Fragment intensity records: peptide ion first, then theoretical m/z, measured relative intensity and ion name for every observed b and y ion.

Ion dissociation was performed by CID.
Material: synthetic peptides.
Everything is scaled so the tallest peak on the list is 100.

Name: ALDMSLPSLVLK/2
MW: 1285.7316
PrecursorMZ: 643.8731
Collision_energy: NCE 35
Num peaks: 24
185.128 2 b2
260.197 8 y2
300.155 17 b3
359.265 4 y3
385.263 1 y7^2
431.196 6 b4
472.349 2 y4
494.299 2 y9^2
518.228 14 b5
551.812 5 y10^2
559.381 5 y5
608.354 3 y11^2
631.312 49 b6
656.434 100 y6
728.365 2 b7
769.518 25 y7
815.397 2 b8
856.550 44 y8
928.481 2 b9
987.591 12 y9
1027.549 10 b10
1102.618 26 y10
1140.633 4 b11
1215.702 1 y11

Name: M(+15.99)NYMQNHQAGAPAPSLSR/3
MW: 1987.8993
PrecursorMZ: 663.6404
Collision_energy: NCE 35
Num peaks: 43
262.086 6 b2
262.151 6 y2
280.164 5 y5^2
364.208 26 y7^2
375.235 2 y3
399.727 2 y8^2
425.149 12 b3
428.238 2 y9^2
462.267 3 y4
468.179 3 b7^2
527.786 4 y11^2
532.208 10 b8^2
556.189 7 b4
559.320 39 y5
567.726 17 b9^2
596.237 18 b10^2
596.315 18 y12^2
630.357 8 y6
631.756 70 b11^2
653.337 5 y13^2
680.282 3 b12^2
684.248 7 b5
715.801 7 b13^2
717.366 11 y14^2
727.410 100 y7
764.327 1 b14^2
782.886 40 y15^2
798.291 7 b6
798.447 7 y8
807.843 1 b15^2
855.468 23 y9
864.385 33 b16^2
864.418 33 y16^2
921.439 6 y17^2
926.505 9 y10
935.350 2 b7
1054.564 2 y11
1063.408 1 b8
1134.446 1 b9
1191.467 1 b10
1191.623 1 y12
1262.504 12 b11
1430.594 1 b13

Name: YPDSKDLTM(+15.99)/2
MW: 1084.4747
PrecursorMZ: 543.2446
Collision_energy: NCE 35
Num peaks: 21
166.053 5 y1
261.123 7 b2
267.101 6 y2
296.142 1 b5^2
353.656 1 b6^2
376.150 5 b3
380.185 2 y3
410.198 1 b7^2
413.187 1 y7^2
460.722 2 b8^2
461.713 100 y8^2
463.182 2 b4
495.212 1 y4
591.277 2 b5
623.307 4 y5
706.304 2 b6
710.339 10 y6
819.388 6 b7
825.366 35 y7
920.436 13 b8
922.419 11 y8

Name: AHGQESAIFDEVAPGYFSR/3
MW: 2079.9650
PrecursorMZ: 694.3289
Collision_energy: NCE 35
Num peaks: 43
209.103 1 b2
262.117 1 b5^2
262.151 1 y2
266.125 1 b3
305.633 1 b6^2
315.156 1 y5^2
341.151 1 b7^2
363.682 21 y6^2
394.183 1 b4
397.693 1 b8^2
399.201 5 y7^2
409.219 5 y3
448.735 1 y8^2
471.227 1 b9^2
513.256 1 y9^2
523.226 1 b5
528.741 2 b10^2
570.770 1 y10^2
572.283 4 y4
593.262 18 b11^2
610.258 1 b6
629.304 14 y5
642.796 52 b12^2
644.304 8 y11^2
678.315 100 b13^2
681.295 2 b7
726.357 81 y6
736.364 1 y13^2
755.352 2 b15^2
794.379 6 b8
797.394 39 y7
896.462 10 y8
908.431 1 y16^2
941.448 2 b9
1005.471 1 y18^2
1025.505 1 y9
1056.474 1 b10
1140.532 1 y10
1185.517 2 b11
1284.585 2 b12
1287.600 1 y11
1355.623 5 b13
1400.684 1 y12

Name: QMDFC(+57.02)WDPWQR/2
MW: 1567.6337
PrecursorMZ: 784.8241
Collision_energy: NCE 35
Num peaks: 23
260.106 1 b2
303.178 2 y2
351.172 1 y5^2
375.133 3 b3
444.212 1 y6^2
489.257 4 y3
522.202 11 b4
524.227 5 y7^2
586.310 100 y4
597.761 3 y8^2
655.275 1 y9^2
682.232 5 b5
701.337 49 y5
868.312 10 b6
887.416 35 y6
983.339 30 b7
1047.447 27 y7
1080.391 1 b8
1194.515 9 y8
1266.471 1 b9
1309.542 13 y9
1394.529 4 b10
1440.582 1 y10

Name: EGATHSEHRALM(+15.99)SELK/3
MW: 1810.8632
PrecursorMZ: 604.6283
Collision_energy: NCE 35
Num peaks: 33
187.071 1 b2
195.123 1 y3^2
248.611 1 b5^2
258.108 2 b3
260.197 50 y2
292.127 1 b6^2
312.157 1 y5^2
359.156 1 b4
389.239 1 y3
404.218 1 y7^2
476.271 4 y4
482.268 10 y8^2
496.215 7 b5
503.228 3 b9^2
550.798 55 y9^2
595.289 46 b11^2
615.319 4 y10^2
623.307 3 y5
658.835 48 y11^2
712.290 18 b7
712.323 18 b13^2
727.364 42 y12^2
736.391 29 y6
776.844 100 b14^2
777.888 36 y13^2
807.428 3 y7
813.407 8 y14^2
833.386 33 b15^2
841.918 3 y15^2
849.349 3 b8
963.529 1 y8
1005.450 1 b9
1189.571 1 b11

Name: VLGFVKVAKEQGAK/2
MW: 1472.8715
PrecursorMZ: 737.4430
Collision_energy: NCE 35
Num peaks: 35
213.160 4 b2
218.150 1 y2
270.181 11 b3
275.171 7 y3
366.206 1 y7^2
372.244 7 b7^2
403.230 27 y4
417.250 25 b4
479.788 11 y9^2
516.318 22 b5
529.322 12 y10^2
532.273 24 y5
536.332 2 b10^2
600.361 5 b11^2
602.856 18 y11^2
628.872 5 b12^2
631.367 95 y12^2
644.413 17 b6
660.367 34 y6
664.390 26 b13^2
687.909 29 y13^2
731.405 21 y7
743.481 14 b7
814.519 33 b8
830.473 94 y8
942.614 14 b9
958.568 100 y9
1057.636 47 y10
1071.656 19 b10
1199.715 12 b11
1204.705 3 y11
1256.736 4 b12
1261.726 18 y12
1327.773 6 b13
1374.810 1 y13

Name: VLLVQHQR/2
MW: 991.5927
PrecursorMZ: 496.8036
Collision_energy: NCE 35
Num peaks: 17
175.119 5 y1
213.160 35 b2
284.651 3 y4^2
303.178 22 y2
326.244 30 b3
334.185 13 y5^2
390.727 100 y6^2
425.312 14 b4
440.236 41 y3
447.269 37 y7^2
553.371 6 b5
568.295 65 y4
667.363 62 y5
690.430 14 b6
780.448 57 y6
818.488 8 b7
893.532 1 y7